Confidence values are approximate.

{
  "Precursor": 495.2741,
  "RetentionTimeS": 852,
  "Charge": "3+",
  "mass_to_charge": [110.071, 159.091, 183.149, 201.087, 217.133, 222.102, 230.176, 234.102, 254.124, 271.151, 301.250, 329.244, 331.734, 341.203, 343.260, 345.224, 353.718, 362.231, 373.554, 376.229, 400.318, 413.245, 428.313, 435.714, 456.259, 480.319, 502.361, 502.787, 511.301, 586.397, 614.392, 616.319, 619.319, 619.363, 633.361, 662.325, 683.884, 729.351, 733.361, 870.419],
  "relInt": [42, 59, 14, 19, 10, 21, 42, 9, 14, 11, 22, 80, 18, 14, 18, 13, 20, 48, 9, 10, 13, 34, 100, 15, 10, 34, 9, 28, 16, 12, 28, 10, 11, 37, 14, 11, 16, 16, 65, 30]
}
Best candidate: [TMT6plex]-VVWHNRPFEA
Certainty: 99%
Also possible: nothing close
Mods: a TMT 6/10/11-plex tag on the N-terminus
Formula: C67[13C]4H103N18[15N]O16
Error: +4.7 ppm
Intensity explained: 57%
Backbone bonds with an ion: 7 of 9
Protein match: Universal stress protein E (uspE, P0AAC2)
Organism: Escherichia coli
Ion assignments:
619.319 → y5
733.361 → y6
870.419 → y7
435.714 → y7++
329.244 → b1
428.313 → b2
614.392 → b3
376.229 → b4++
511.301 → b6++
633.361 → b8++
201.087 → y2-H2O
502.787 → b6-NH3++
301.250 → a1
400.318 → a2
586.397 → a3
271.151 → NR internal
110.071 → immonium H
159.091 → immonium W

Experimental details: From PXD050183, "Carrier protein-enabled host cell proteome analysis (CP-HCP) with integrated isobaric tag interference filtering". The biological material was derived from Escherichia coli. Sample details: strain: DH5-alpha; material: cell lysate digest; medium: LB broth. Peptides were generated by digestion with trypsin. Peptides were fragmented with HCD and the spectra were recorded on Orbitrap Fusion.